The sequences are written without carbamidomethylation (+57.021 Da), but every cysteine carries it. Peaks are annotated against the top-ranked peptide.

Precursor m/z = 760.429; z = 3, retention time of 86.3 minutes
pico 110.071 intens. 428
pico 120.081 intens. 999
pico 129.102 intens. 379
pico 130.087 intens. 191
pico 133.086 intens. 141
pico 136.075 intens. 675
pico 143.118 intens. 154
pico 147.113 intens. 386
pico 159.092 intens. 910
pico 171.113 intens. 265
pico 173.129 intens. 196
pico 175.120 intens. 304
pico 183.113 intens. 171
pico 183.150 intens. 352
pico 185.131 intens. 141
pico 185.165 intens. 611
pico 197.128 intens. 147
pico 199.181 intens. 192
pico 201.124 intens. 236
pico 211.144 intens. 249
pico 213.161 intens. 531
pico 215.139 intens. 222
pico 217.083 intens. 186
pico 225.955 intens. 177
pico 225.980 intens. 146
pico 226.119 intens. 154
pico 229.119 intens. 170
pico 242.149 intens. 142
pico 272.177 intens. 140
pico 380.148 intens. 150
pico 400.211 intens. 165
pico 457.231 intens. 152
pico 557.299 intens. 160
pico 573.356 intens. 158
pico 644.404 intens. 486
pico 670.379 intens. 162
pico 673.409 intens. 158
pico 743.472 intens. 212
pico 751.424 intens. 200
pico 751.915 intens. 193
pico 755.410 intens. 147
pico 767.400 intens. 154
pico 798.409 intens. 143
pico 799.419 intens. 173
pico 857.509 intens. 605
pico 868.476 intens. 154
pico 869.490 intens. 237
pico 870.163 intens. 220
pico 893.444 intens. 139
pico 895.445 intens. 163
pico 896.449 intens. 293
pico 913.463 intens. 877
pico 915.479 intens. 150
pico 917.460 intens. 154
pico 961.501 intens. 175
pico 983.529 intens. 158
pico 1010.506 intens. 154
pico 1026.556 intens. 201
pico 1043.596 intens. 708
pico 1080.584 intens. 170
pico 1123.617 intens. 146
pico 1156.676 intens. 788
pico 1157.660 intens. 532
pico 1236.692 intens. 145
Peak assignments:
- 147.11: y1 +K
- 573.36: y5
- 644.40: y6 +A
- 743.47: y7 +V
- 857.51: y8 +N
- 1043.60: y9 +W
- 1156.68: y10 +L
- 213.16: b2 +IV
- 557.30: b6
- 670.38: b7 +L
- 799.42: b8 +E
- 913.46: b9 +N
- 1010.51: b10 +P
- 1123.62: b11 +I
- 1236.69: b12 +L
- 129.10: y1-H2O
- 130.09: y1-NH3
- 1026.56: y9-NH3
- 895.45: b9-H2O
- 896.45: b9-NH3
- 185.17: a2
- 143.12: int VA-CO
- 171.11: int VA
- 183.15: int PI-CO
- 197.13: int TL-H2O
- 211.14: int PI
- 215.14: int TL
- 159.09: imm(W)
ID: IVGDATLENPILWNVADVVLK [very high]
Modifications: none
Matched intensity: 55%
Cleavages seen: 13 of 20
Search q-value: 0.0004
Observed mass: 2278.265 Da

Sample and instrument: Material from Scophthalmus maximus was analysed. Experimental condition: material: liver lipid droplets; time: 48 hours post-injection; treatment: PBS injection (control). Digested with trypsin. The instrument in this experiment was Q Exactive HF; ions were fragmented by HCD.